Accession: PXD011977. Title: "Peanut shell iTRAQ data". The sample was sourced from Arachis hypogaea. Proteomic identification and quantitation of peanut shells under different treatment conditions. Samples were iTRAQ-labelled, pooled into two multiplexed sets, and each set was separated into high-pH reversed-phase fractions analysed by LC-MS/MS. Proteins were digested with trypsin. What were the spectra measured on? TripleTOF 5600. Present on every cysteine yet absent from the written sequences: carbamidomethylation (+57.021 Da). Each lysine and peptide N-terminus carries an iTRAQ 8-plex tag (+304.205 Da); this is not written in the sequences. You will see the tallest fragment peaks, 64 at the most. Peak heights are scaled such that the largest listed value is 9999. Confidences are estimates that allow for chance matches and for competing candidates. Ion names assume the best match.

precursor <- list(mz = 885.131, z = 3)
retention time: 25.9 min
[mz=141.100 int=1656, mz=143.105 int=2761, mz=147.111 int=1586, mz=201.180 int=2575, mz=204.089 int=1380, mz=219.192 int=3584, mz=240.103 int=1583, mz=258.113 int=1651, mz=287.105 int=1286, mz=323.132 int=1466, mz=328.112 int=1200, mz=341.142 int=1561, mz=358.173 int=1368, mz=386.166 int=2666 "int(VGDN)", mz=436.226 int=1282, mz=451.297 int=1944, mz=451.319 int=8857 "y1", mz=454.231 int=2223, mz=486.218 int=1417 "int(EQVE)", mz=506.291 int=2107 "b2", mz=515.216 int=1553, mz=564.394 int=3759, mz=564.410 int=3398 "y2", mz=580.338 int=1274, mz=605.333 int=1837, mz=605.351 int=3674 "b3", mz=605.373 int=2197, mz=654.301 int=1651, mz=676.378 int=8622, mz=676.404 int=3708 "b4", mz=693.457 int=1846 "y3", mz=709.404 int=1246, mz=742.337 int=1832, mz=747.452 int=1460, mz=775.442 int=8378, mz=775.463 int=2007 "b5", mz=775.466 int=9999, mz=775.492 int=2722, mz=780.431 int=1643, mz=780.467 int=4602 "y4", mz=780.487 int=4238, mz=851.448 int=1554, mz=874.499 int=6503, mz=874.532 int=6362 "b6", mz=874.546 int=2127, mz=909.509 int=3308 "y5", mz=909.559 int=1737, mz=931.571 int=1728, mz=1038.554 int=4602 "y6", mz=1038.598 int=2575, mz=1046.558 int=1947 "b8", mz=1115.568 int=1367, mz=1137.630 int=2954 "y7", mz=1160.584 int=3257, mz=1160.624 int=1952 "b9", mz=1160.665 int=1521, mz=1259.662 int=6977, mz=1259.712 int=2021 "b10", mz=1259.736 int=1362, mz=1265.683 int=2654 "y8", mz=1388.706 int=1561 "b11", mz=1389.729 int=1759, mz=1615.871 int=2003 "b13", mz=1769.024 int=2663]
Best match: SNVAVVGDNVEQVEESEIK
Confidence: very high
Modified residues: only the fixed ones
Chemical formula: C99[13C]14H189N29[15N]2O41
Share of listed intensity explained: 35%
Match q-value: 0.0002
From protein: AIG1-type G domain-containing protein (Ahy_B03g063372, A0A444ZX02)
Residues: 255-273
Protein's organism: Arachis hypogaea
Order taken from the database: S1-N2, G7-D8